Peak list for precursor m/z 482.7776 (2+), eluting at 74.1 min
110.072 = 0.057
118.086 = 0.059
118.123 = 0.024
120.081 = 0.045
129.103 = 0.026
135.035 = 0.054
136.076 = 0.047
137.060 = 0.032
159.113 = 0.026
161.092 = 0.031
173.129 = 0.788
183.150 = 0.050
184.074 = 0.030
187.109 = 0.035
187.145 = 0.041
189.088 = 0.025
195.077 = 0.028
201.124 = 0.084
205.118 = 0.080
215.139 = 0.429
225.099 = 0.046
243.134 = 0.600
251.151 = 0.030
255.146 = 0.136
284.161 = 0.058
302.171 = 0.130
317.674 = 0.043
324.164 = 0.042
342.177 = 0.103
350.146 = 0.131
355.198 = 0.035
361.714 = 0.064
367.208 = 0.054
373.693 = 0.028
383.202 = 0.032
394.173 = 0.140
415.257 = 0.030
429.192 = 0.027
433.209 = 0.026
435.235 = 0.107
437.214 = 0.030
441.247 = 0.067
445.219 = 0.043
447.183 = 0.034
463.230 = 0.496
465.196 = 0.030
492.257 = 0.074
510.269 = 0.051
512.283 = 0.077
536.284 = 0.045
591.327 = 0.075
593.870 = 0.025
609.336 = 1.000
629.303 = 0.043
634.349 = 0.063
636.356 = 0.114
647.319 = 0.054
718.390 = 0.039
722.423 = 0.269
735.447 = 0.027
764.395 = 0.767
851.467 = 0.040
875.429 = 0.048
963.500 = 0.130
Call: LEIPAVSHV, probability 0.99
Chemical formula: C44H73N11O13; Theoretical neutral mass: 963.5389 Da; Error: +1.8 ppm; Bonds covered: 8 of 8
Marked peaks:
ion	m/z
H immonium	110.072
y(1)	118.086
internal-VS-CO	159.113
internal-VS	187.109
a(2)	215.139
internal-SH	225.099
b(2)	243.134
y(2)	255.146
y(3)-H2O	324.164
y(3)	342.177
internal-PAVS	355.198
y(7) 2+	361.714
y(4)	441.247
internal-PAVSH	492.257
y(5)	512.283
y(6)-H2O	591.327
y(6)	609.336
y(7)	722.423
y(8)	851.467

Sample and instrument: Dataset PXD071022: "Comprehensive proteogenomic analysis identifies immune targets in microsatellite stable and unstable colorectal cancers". Organism(s): Homo sapiens. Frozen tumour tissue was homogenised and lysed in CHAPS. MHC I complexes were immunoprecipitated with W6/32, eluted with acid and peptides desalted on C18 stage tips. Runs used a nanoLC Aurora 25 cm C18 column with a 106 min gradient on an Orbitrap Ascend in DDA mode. The sample: material: primary tumor tissue (large intestine); clinical group: mucinous adenocarcinoma; extract: HLA class I peptides (W6/32 immunoprecipitation). A protease was not used on the sample before the peptides were measured. The instrument in this experiment was Orbitrap Ascend.